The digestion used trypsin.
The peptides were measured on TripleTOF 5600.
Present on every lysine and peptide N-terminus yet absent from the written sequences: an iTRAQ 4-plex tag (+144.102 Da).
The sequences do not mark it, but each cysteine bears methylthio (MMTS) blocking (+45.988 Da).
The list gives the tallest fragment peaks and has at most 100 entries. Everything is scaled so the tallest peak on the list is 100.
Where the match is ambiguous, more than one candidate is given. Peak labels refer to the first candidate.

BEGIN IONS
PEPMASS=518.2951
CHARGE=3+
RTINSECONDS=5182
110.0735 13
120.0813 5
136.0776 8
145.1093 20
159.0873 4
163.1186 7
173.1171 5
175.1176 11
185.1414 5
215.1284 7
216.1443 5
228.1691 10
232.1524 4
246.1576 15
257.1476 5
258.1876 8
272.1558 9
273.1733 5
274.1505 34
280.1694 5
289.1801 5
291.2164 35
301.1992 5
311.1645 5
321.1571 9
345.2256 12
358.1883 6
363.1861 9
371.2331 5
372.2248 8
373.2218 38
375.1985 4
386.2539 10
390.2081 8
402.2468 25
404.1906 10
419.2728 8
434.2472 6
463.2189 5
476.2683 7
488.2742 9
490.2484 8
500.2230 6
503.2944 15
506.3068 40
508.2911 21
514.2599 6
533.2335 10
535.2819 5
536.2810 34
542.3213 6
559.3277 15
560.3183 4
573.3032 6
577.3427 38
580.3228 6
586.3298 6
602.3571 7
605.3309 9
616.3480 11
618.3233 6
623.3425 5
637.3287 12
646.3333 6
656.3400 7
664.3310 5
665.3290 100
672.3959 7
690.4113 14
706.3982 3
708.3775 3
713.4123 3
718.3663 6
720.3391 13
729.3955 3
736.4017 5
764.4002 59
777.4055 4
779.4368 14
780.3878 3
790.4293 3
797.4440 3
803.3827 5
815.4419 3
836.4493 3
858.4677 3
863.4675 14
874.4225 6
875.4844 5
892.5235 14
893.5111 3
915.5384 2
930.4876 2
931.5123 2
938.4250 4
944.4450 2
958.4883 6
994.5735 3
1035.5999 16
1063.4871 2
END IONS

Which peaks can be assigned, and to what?
136.08 -> imm. Y, 145.11 -> tag ion, 246.16 -> a1, 274.15 -> b1, 280.17 -> y4-H2O^2+, 289.18 -> y4^2+, 291.22 -> y1, 345.23 -> a2, 371.23 -> internal-VLAS, 373.22 -> b2, 402.25 -> y2-NH3, 419.27 -> y2, 506.31 -> y3, 508.29 -> a3, 536.28 -> b3, 559.33 -> y4-H2O, 560.32 -> y4-NH3, 577.34 -> y4, 665.33 -> b4, 736.40 -> a5, 764.40 -> b5, 863.47 -> b6

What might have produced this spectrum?
EVYEVVLASQK
Confidence in the match: 0.99

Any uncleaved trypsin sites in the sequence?
No, none.

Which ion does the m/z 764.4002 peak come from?
Identity of m/z 764.4002: b5 - the first 5 residues (EVYEV), charge 1+.

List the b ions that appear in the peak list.
b1, b2, b3, b4, b5 and b6.